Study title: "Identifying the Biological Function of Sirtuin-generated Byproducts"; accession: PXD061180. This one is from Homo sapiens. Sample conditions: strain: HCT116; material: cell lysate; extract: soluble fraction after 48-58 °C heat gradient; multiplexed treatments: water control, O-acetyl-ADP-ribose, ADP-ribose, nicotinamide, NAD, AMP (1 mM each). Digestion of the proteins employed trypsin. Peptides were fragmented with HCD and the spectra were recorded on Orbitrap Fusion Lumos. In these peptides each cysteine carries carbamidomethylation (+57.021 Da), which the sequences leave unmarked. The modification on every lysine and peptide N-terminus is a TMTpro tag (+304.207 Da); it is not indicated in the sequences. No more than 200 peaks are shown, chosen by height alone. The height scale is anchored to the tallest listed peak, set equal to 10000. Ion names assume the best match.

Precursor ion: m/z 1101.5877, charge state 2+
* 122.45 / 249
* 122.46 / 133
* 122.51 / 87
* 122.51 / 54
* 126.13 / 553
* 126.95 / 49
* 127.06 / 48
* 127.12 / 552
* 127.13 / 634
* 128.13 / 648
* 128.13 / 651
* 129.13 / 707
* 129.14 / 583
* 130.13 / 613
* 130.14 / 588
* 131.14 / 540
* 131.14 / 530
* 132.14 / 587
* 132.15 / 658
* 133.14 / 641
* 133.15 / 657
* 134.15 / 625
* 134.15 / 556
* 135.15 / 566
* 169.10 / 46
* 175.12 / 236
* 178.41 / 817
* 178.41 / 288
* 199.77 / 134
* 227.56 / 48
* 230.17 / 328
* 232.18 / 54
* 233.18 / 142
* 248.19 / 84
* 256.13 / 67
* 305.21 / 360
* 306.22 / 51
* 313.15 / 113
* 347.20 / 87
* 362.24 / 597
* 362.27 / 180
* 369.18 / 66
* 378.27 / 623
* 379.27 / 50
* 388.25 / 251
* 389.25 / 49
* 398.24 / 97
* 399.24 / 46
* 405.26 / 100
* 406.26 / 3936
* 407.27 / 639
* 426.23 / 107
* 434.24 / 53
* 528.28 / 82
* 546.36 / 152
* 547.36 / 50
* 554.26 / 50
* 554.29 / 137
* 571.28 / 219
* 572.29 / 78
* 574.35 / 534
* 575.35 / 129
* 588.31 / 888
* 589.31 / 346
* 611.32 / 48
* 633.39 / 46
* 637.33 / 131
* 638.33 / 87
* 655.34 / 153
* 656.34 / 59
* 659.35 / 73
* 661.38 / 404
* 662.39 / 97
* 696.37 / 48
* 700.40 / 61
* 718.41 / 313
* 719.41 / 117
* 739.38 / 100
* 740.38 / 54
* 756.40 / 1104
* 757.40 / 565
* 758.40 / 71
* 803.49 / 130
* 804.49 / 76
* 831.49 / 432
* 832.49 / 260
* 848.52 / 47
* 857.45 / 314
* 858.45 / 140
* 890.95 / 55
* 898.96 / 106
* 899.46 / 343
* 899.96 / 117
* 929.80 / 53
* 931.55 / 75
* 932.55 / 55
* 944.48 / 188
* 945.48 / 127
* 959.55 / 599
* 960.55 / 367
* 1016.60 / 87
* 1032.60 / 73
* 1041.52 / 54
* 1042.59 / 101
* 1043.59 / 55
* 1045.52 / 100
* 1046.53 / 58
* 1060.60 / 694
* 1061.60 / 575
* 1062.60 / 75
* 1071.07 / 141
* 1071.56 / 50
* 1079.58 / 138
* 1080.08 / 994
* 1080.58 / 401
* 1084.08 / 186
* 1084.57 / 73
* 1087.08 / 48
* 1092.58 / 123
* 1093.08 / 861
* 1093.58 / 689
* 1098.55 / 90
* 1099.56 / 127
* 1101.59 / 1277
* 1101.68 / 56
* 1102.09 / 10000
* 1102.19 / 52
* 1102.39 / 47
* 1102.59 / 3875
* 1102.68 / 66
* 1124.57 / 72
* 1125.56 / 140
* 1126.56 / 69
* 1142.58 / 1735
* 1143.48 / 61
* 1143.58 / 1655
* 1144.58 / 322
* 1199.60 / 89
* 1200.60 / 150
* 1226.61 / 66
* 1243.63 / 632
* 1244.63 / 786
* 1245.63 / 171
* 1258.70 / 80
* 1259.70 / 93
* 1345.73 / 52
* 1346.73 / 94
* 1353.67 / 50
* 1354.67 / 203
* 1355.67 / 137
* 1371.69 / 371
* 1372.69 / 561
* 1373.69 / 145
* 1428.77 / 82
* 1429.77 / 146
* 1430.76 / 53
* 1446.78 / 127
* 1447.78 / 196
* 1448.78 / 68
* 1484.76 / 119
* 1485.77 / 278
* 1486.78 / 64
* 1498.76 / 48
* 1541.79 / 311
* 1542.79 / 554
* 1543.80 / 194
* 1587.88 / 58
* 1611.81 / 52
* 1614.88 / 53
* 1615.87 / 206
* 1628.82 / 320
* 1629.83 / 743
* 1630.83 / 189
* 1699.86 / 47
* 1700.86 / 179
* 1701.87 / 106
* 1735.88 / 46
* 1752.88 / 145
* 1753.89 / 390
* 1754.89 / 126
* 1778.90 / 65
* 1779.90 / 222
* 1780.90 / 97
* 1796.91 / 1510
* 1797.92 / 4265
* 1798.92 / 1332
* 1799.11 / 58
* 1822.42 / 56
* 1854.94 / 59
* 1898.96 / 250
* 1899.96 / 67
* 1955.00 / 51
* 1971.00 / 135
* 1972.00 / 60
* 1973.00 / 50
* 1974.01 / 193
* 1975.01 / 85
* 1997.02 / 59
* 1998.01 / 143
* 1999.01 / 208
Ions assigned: 126.13: reporter ion | 127.12: reporter ion | 127.13: reporter ion | 128.13: reporter ion | 128.13: reporter ion | 129.13: reporter ion | 129.14: reporter ion | 130.13: reporter ion | 130.14: reporter ion | 131.14: reporter ion | 131.14: reporter ion | 132.14: reporter ion | 132.15: reporter ion | 133.14: reporter ion | 133.15: reporter ion | 134.15: reporter ion | 134.15: reporter ion | 135.15: reporter ion | 169.10: int(PA) | 175.12: y(1) | 256.13: int(PAS) | 305.21: whole tag | 306.22: whole tag iso1 | 313.15: int(PASG) | 347.20: y(3) | 378.27: a(1) | 379.27: a(1) iso1 | 406.26: b(1) | 407.27: b(1) iso1 | 426.23: int(PASGL) | 434.24: y(4) | 546.36: a(3) | 547.36: a(3) iso1 | 554.29: int(PASGLQ) | 571.28: y(6)-NH3 | 572.29: y(6)-NH3 iso1 | 574.35: b(3) | 575.35: b(3) iso1 | 588.31: y(6) | 589.31: y(6) iso1 | 633.39: a(4) | 659.35: y(7) | 661.38: b(4) | 662.39: b(4) iso1 | 700.40: b(5)-H2O | 718.41: b(5) | 719.41: b(5) iso1 | 739.38: y(8)-NH3 | 740.38: y(8)-NH3 iso1 | 756.40: y(8) | 757.40: y(8) iso1 | 758.40: y(8) iso2 | 803.49: a(6) | 804.49: a(6) iso1 | 831.49: b(6) | 832.49: b(6) iso1 | 857.45: y(9) | 858.45: y(9) iso1 | 898.96: y(19)++ | 931.55: a(7) | 932.55: a(7) iso1 | 944.48: y(10) | 945.48: y(10) iso1 | 959.55: b(7) | 960.55: b(7) iso1 | 1032.60: a(8) | 1042.59: b(8)-H2O | 1043.59: b(8)-H2O iso1 | 1045.52: y(11) | 1046.53: y(11) iso1 | 1060.60: b(8) | 1061.60: b(8) iso1 | 1062.60: b(8) iso2 | 1092.58: p-H2O++ | 1093.08: p-NH3++ | 1093.58: p-NH3++ iso1 | 1101.59: p++ | 1124.57: y(12)-H2O | 1125.56: y(12)-NH3 | 1126.56: y(12)-NH3 iso1 | 1142.58: y(12) | 1143.58: y(12) iso1 | 1144.58: y(12) iso2 | 1243.63: y(13) | 1244.63: y(13) iso1 | 1245.63: y(13) iso2 | 1258.70: b(10) | 1259.70: b(10) iso1 | 1345.73: b(11) | 1353.67: y(14)-H2O | 1354.67: y(14)-NH3 | 1355.67: y(14)-NH3 iso1 | 1371.69: y(14) | 1372.69: y(14) iso1 | 1373.69: y(14) iso2 | 1428.77: b(12)-H2O | 1446.78: b(12) | 1447.78: b(12) iso1 | 1448.78: b(12) iso2 | 1484.76: y(15) | 1541.79: y(16) | 1542.79: y(16) iso1 | 1543.80: y(16) iso2 | 1614.88: b(14) | 1628.82: y(17) | 1699.86: y(18) | 1778.90: y(19)-H2O | 1796.91: y(19)
Best hit: TPASGLQTPTSTPAPGSATR [very strong, 99%]
Modifications: only the fixed ones; Precursor mass error: -0.2 ppm; Share of listed intensity explained: 56%; Bond coverage: 17 of 19; Order not fixed by the main ion series: P15-G16, A18-T19